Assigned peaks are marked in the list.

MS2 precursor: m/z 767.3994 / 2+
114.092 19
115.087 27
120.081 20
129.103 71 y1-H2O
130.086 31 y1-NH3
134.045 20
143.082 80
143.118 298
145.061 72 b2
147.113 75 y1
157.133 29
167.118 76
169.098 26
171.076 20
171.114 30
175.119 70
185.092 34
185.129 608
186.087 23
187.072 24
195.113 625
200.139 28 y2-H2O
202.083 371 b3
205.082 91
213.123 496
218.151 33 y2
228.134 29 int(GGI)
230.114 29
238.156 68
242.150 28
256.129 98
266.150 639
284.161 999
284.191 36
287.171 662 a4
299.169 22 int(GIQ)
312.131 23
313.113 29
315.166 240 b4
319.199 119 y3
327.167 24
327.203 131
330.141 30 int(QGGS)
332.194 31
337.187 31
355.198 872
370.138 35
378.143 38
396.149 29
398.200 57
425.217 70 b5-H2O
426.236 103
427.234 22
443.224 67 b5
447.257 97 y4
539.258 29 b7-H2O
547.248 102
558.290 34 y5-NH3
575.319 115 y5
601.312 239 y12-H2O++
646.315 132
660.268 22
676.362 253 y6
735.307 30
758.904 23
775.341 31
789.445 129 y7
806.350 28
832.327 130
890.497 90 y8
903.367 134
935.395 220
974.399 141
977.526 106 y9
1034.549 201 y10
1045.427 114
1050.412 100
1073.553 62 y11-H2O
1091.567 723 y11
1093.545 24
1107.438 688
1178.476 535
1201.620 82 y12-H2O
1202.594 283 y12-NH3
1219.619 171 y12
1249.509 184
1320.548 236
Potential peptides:
1. SGGIQGGSTLTQQTAK	0.99
Mods: none
Intensity explained: 34%
Backbone bonds with an ion: 14 of 15
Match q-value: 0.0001
Taxon: Myxococcus xanthus
Stretches of unproven order: S1-G2

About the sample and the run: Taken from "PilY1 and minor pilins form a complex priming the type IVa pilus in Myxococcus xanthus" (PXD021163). Sampled organism(s): Myxococcus xanthus DK 1622. Conditions of this sample: strain: DK1622 derivative. Protease: trypsin. Measurements were performed with Q Exactive as the instrument.